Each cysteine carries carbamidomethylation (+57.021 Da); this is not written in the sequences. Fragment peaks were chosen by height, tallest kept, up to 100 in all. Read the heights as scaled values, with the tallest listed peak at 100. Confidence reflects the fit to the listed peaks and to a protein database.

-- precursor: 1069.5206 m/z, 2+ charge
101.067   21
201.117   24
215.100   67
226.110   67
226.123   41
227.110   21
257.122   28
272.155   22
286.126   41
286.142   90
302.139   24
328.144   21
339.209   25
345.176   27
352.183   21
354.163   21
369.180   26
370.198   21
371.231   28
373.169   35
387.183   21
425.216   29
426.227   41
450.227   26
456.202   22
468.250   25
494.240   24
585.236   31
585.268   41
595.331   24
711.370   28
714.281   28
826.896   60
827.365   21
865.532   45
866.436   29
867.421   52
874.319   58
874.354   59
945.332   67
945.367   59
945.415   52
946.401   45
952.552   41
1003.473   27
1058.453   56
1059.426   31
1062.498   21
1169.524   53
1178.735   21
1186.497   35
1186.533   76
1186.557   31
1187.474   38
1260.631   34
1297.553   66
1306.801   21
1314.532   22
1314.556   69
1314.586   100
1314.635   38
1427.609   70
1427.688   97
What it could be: {"VDALSPQLQQLACECYSR": "firm, 99%"}
Precursor error: +15.6 ppm
Matched intensity: 28%
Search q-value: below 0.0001
Neutral mass: 2137.027 Da
Order not shown by the fragments: V1-D2, L4-S5, P6-Q7, Y16-R18
Fragment matches: 425.216 y3 | 585.236 y4 | 714.281 y5 | 874.319 y6 | 945.367 y7 | 1058.453 y8 | 1186.497 y9 | 1314.556 y10 | 826.896 y13++ | 215.100 b2 | 286.142 b3 | 711.370 b7 | 1297.553 y10-NH3 | 468.250 b5-H2O

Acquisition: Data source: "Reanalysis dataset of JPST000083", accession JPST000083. Taxon: Homo sapiens. The sample: strain: 414C2 induced pluripotent stem cell line; material: cells. enzyme=trypsin. Instrument = TripleTOF 5600.